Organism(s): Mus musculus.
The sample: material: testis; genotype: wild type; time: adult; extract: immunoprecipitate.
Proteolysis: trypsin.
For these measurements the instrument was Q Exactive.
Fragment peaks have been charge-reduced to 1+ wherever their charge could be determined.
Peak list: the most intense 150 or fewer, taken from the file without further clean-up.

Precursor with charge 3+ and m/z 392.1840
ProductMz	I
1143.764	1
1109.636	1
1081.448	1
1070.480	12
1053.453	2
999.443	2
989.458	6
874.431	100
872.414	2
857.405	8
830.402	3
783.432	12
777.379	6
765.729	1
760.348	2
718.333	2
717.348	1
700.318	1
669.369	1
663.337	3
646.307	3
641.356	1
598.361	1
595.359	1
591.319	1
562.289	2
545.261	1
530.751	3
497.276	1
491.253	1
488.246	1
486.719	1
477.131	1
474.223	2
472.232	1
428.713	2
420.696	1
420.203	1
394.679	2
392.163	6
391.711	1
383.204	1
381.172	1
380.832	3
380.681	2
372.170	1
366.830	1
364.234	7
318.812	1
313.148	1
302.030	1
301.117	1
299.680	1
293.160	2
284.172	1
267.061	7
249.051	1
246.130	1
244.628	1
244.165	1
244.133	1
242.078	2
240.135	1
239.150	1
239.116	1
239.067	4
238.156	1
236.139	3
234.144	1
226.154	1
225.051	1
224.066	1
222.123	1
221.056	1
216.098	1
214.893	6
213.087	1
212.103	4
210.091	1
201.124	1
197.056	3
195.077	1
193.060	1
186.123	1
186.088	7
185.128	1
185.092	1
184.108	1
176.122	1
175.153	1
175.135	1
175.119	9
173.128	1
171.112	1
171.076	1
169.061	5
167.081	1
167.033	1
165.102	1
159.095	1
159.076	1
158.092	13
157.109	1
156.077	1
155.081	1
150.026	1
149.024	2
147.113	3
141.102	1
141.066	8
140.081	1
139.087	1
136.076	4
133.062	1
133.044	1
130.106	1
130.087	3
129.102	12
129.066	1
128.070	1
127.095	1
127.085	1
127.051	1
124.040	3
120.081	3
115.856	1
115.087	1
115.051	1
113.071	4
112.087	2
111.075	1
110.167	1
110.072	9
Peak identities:
y1 +R: 175.119
y3 +C[+57.0215]R: 491.253
y3^2: 246.130
y4 +A: 562.289
y5 +T: 663.337
y6 +N: 777.379
y7 +P: 874.431
y8 +D: 989.458
y9^2 +A: 530.751
b2 +NA: 186.088
b3 +D: 301.117
y1-H2O: 157.109
y3-NH3: 474.223
y4-NH3: 545.261
y5-NH3: 646.307
y6-NH3: 760.348
y6-NH3^2: 380.681
y7-NH3: 857.405
y7-H2O^2: 428.713
y8-NH3^2: 486.719
b2-NH3: 169.061
a2: 158.092
internal PN-CO: 184.108
internal DP-CO: 185.092
internal PN: 212.103
internal DP: 213.087
internal NT: 216.098
internal PNTAC[+57.0215]R: 700.318
Imm-R-NH3: 112.087
Imm-C(cam): 133.044
a2 13C: 159.095
y1 13C: 176.122
Leading candidate: NADPNTAC[+57.0215]RR
Probability correct: 0.99
Alternatives: none in contention
Modified residues: carbamidomethylation on C8 | Monoisotopic mass: 1173.5309 Da | Matched intensity: 51% | Bond coverage: 8 of 9 | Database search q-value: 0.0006 | Protein match: Ankyrin repeat, SAM and basic leucine zipper domain-containing protein 1 (Asz1, Q8VD46) | Precursor neutral mass: 1173.530 Da